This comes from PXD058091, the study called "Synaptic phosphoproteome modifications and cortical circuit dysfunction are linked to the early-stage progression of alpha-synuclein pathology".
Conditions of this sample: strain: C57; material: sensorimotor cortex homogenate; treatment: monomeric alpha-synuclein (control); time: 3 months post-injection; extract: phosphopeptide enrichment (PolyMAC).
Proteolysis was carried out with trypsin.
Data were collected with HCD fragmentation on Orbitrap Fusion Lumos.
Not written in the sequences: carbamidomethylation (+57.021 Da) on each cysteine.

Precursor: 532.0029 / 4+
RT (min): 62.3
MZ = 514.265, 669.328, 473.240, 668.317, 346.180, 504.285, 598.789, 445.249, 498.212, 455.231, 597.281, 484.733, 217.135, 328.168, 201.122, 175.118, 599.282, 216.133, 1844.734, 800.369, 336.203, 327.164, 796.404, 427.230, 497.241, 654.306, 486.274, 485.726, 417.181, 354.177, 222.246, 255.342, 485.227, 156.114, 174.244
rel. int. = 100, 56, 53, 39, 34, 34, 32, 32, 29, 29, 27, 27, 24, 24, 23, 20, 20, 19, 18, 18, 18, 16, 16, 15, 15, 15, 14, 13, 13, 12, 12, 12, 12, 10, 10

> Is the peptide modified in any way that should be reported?
No reportable modification.

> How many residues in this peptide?
Length: 18 residues.

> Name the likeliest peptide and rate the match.
VVHAFDMEDLGDKAVYCR [99%]

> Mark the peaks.
ion	m/z
y1+	175.118
b3+	336.203
y8++	484.733
y3+	498.212
y4+	597.281
y10++	598.789
y11-H2O++	654.306
y5+	668.317
b6+	669.328
y6+	796.404
b7+	800.369

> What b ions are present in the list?
b3, b6 and b7.

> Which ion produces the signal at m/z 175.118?
m/z 175.118 is due to y1+, that is, the last residue (R), charge 1+.

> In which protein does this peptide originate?
CDGSH iron-sulfur domain-containing protein 1 (Cisd1, Q91WS0), residues 56 to 73.